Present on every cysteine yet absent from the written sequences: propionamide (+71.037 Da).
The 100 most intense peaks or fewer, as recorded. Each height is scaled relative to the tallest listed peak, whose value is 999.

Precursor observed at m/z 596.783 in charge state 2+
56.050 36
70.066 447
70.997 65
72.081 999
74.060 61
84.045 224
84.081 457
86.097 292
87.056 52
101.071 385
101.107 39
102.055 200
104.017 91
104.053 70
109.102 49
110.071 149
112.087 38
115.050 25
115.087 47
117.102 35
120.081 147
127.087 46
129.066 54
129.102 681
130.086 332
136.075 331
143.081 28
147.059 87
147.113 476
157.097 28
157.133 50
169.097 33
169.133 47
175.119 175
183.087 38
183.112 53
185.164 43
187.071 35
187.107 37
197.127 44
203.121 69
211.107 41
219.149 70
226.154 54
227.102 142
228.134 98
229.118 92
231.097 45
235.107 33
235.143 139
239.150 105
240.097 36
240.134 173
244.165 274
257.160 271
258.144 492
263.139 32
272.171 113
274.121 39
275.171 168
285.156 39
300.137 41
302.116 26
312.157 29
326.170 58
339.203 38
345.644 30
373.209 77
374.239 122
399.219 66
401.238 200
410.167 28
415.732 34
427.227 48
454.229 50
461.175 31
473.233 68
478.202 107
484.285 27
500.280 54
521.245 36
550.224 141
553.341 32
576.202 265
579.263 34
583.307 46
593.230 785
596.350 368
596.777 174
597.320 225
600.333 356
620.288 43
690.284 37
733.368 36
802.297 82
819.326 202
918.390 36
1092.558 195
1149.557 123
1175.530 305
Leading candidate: (carb)-RYDDPEVQK
Confidence: very likely
PTMs: carbamylation on the N-terminus
Elemental formula: C50H77N15O19
Calculated monoisotopic mass: 1191.5520 Da
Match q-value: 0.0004
Protein: Stress-70 protein, mitochondrial (HSPA9, P38646)
Residues: 127-135
Organism: Homo sapiens
Residues whose order the peaks leave open: R1-D3
Explained peaks:
Imm-P: 70.066
Imm-V: 72.081
Imm-E-H2O: 84.045
Imm-K-NH3: 84.081
Imm-Q: 101.071
Imm-K: 101.107
Imm-E: 102.055
Imm-R-NH3: 112.087
y1-H2O: 129.102
y1-NH3: 130.086
Imm-Y: 136.075
y1: 147.113
internal-EV-H2O: 211.107
internal-PE: 227.102
internal-VQ: 228.134
internal-EV: 229.118
y2-H2O: 257.160
y2-NH3: 258.144
y2: 275.171
internal-PEV: 326.170
b5 2+: 345.644
y3: 374.239
b6 2+: 410.167
internal-PEVQ: 454.229
b3-NH3: 461.175
b3: 478.202
b4-NH3: 576.202
y5-NH3: 583.307
b4: 593.230
y5: 600.333
b5: 690.284
b6-NH3: 802.297
b6: 819.326
b7: 918.390

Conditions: The sample was obtained from Homo sapiens. The sample: strain: SH-SY5Y; material: cell lysate tryptic digest (pooled, untreated cells); treatment: none (unconverted control digest); dose: none. Enzyme used for proteolysis: trypsin. Acquired on Q Exactive.